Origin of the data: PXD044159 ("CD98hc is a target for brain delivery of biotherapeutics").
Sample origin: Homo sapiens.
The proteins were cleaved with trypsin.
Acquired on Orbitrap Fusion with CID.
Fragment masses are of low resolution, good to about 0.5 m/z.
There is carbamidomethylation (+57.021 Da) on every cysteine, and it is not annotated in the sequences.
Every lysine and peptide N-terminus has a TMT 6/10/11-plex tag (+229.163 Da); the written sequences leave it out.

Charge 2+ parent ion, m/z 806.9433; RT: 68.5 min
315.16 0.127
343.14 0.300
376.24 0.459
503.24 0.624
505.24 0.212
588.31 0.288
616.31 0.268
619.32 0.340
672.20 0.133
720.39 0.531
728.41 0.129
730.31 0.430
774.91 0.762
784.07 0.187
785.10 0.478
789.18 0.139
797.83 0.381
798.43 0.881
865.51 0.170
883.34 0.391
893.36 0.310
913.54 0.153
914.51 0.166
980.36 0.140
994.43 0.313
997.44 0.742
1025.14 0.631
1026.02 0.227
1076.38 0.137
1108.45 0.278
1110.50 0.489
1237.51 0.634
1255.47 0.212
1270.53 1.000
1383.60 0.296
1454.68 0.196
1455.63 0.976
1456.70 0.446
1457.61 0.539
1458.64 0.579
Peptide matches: {"LCINYTNEK": 0.99}
Modified residues: only the fixed ones
Formula: C65[13C]8H119N15[15N]2O21S
Error: +1.5 ppm
Intensity explained: 53%
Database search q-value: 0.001
Peptide ends: one end was not made by the enzyme
Peak assignments: 315.16 a1, 343.14 b1, 376.24 y1, 503.24 b2, 505.24 y2, 588.31 a3, 616.31 b3, 619.32 y3, 720.39 y4, 730.31 b4, 797.83 precursor-H2O(2+), 883.34 y5, 893.36 b5, 980.36 y6-NH3, 994.43 b6, 997.44 y6, 1108.45 b7, 1110.50 y7, 1237.51 b8, 1270.53 y8